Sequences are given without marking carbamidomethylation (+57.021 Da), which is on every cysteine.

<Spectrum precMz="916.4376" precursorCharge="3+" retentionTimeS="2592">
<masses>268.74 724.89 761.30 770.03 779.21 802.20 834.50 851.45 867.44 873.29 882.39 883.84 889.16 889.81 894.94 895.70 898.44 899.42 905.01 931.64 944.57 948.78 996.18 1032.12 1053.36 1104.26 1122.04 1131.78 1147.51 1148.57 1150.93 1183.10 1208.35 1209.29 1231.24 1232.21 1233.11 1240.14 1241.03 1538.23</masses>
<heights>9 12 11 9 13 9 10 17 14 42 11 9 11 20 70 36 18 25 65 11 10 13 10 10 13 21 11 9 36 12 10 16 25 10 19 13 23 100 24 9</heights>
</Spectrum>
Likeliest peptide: MHNASTM[+15.9949]AGM[+15.9949]AFANAFLGISHSIAHK (high)
PTMs: oxidation on M7 and oxidation on M10 | Formula: C118H183N35O35S3 | Explained intensity: 36% | Bond coverage: 8 of 25 | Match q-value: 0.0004 | Taxon: Trichococcus patagoniensis
Assignments: y7 at 779.21; y18++ at 944.57; y20++ +M[+15.9949]A at 1053.36; y21++ +T at 1104.26; y22++ +S at 1147.51; y23++ +A at 1183.10; y24++ +N at 1240.14; b15++ at 770.03; y9-H2O at 931.64; y24-H2O++ at 1231.24; b9-H2O at 899.42; b16-H2O++ at 834.50; b22-H2O++ at 1131.78

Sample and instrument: The analysed material came from Trichococcus patagoniensis. The sample: strain: DSM 18806T; material: cells; treatment: growth at 30 °C; extract: French press lysate, in-gel tryptic digest; fraction: gel slice a. Digestion protease: trypsin. Acquisition details: instrument LTQ Orbitrap, fragmentation CID. Fragments were measured at unit resolution, so match them within 0.5 m/z.